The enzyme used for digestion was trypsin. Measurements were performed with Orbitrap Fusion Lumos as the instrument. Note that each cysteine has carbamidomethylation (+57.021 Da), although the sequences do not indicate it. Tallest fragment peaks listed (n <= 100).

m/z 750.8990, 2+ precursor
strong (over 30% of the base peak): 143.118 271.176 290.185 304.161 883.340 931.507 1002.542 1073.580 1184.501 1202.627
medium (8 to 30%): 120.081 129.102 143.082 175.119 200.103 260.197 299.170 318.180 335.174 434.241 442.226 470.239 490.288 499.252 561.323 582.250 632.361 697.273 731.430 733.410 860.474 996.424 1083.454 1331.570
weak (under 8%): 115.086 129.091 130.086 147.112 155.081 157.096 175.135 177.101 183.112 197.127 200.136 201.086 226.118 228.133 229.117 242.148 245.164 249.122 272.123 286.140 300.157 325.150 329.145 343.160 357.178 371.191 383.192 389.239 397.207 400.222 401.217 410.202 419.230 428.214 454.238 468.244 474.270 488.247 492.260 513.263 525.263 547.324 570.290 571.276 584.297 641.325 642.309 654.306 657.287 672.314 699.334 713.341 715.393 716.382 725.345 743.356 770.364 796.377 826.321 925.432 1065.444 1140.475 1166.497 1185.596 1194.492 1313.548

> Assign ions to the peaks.
a4 at 271.176, y10 at 1002.542, y9 at 931.507, y12 at 1202.627, y11 at 1073.580, b3 at 200.103, y1-H2O at 129.102, y6 at 632.361, y7 at 731.430, y8 at 860.474, y5 at 561.323, b4 at 299.170, b2 at 143.082, y4 at 490.288, b6 at 499.252, y2 at 260.197, b5 at 428.214, int. AGVE at 357.178, int. GVE at 286.140, int. VAA at 242.148, a2 at 115.086, int. EAAA at 343.160, y1 at 147.112, int. VEA at 300.157, int. VEAA at 371.191, y3 at 389.239, int. EAA at 272.123, b5-H2O at 410.202, int. AGV at 228.133, a5 at 400.222, y1-NH3 at 130.086, b7 at 570.290, b8 at 641.325, y12-NH3 at 1185.596, b9 at 770.364

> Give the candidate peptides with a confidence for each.
1. AAGVEAAAEVAATEIK (confidence 0.99)

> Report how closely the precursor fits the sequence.
m/z (calc) = 750.8988; error = +0.2 ppm.

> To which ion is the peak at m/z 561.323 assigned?
The identity of the m/z 561.323 peak is y5: the last 5 residues (ATEIK), charge 1+.

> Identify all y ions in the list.
y1, y2, y3, y4, y5, y6, y7, y8, y9, y10, y11 and y12.